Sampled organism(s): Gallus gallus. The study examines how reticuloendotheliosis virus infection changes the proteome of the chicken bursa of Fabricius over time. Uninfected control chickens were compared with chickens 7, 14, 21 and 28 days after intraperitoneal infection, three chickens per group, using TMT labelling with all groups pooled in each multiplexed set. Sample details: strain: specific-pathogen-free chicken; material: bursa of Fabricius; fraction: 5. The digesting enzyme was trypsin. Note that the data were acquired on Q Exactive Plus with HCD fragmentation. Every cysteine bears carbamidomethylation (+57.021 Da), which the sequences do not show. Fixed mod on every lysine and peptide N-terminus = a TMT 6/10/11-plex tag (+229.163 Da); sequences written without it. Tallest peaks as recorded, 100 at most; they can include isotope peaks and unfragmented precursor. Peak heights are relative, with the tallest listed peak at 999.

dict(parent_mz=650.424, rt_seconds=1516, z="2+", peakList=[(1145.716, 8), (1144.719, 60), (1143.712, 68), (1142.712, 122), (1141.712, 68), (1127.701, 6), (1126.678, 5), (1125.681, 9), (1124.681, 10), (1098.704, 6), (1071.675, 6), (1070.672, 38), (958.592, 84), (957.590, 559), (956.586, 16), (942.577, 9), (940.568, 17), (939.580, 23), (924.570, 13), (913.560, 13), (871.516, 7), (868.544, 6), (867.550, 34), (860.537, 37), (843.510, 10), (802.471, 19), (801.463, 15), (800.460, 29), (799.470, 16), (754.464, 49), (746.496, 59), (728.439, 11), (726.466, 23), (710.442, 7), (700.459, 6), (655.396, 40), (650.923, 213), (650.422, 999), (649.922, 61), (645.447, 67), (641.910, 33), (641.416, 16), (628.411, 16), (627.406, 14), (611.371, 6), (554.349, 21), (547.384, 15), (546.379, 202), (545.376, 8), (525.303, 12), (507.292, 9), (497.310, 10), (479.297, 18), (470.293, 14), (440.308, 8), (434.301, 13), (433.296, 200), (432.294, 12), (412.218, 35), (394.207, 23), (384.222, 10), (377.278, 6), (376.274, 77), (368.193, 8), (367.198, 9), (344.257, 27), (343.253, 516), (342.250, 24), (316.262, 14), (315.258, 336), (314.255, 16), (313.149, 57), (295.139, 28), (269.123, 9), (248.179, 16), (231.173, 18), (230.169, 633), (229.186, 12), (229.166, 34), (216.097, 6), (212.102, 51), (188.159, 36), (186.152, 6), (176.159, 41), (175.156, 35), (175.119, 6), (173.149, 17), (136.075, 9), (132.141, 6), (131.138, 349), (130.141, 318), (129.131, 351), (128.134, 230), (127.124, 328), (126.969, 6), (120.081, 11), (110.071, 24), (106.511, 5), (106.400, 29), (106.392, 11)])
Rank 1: LPNTVLGK
How sure: secure, 99%
Modifications: only the fixed ones
Bond coverage: 7 of 7
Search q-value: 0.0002
Measured neutral mass: 1298.833 Da
Assignments: 376.274 is y1, 433.296 is y2, 546.379 is y3, 645.447 is y4, 746.496 is y5, 860.537 is y6, 957.590 is y7, 479.297 is y7++, 343.253 is b1, 440.308 is b2, 554.349 is b3, 655.396 is b4, 754.464 is b5, 867.550 is b6, 924.570 is b7, 843.510 is y6-NH3, 939.580 is y7-H2O, 940.568 is y7-NH3, 470.293 is y7-H2O++, 315.258 is a1, 726.466 is a5, 641.416 is p-H2O++, 641.910 is p-NH3++, 650.422 is p++, 212.102 is internal PN, 216.097 is internal NT, 295.139 is internal PNT-H2O, 313.149 is internal PNT, 412.218 is internal PNTV, 525.303 is internal PNTVL, 230.169 is cleaved tag, 127.124 is tag reporter, 128.134 is tag reporter, 129.131 is tag reporter, 130.141 is tag reporter, 131.138 is tag reporter, 132.141 is tag reporter iso1, 231.173 is cleaved tag iso1, 316.262 is a1 iso1, 344.257 is b1 iso1, 377.278 is y1 iso1, 434.301 is y2 iso1, 547.384 is y3 iso1, 650.923 is p++ iso1, 958.592 is y7 iso1